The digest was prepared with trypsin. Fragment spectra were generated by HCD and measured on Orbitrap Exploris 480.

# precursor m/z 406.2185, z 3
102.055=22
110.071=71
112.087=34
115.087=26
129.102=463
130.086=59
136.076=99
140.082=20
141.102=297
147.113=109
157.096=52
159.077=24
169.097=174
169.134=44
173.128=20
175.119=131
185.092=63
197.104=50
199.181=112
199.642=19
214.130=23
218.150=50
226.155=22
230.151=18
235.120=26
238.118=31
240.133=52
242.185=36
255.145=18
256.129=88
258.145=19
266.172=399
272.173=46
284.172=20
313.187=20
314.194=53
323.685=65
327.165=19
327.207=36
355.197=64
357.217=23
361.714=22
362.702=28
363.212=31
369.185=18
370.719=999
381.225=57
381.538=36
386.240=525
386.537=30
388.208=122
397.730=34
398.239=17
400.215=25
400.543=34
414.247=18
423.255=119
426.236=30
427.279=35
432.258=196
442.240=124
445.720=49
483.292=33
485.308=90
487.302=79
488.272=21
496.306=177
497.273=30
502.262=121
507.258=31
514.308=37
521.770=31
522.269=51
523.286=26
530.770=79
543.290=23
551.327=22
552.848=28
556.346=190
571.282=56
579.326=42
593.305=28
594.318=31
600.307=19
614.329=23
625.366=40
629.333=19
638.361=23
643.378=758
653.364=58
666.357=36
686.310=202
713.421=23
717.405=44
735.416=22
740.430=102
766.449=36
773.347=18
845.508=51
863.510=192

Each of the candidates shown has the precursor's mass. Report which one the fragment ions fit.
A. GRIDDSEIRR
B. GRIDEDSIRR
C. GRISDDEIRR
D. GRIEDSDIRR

It's B: GRIDEDSIRR. The b and y ions that match come to 8 for A, 12 for B, 7 for C and 8 for D.

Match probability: 99%
Matched peaks: 175.119 is y(1), 266.172 is y(4)^2, 323.685 is y(5)^2, 388.208 is y(6)^2, 445.720 is y(7)^2, 502.262 is y(8)^2, 214.130 is b(2), 442.240 is b(4), 571.282 is b(5), 686.310 is b(6), 773.347 is b(7), 521.770 is b(9)^2, 314.194 is y(2)-NH3, 427.279 is y(3)-NH3, 514.308 is y(4)-NH3, 629.333 is y(5)-NH3, 197.104 is b(2)-NH3, 414.247 is a(4), 543.290 is a(5), 400.215 is precursor-H2O^3, 400.543 is precursor-NH3^3, 102.055 is imm(E), 112.087 is imm(R-NH3)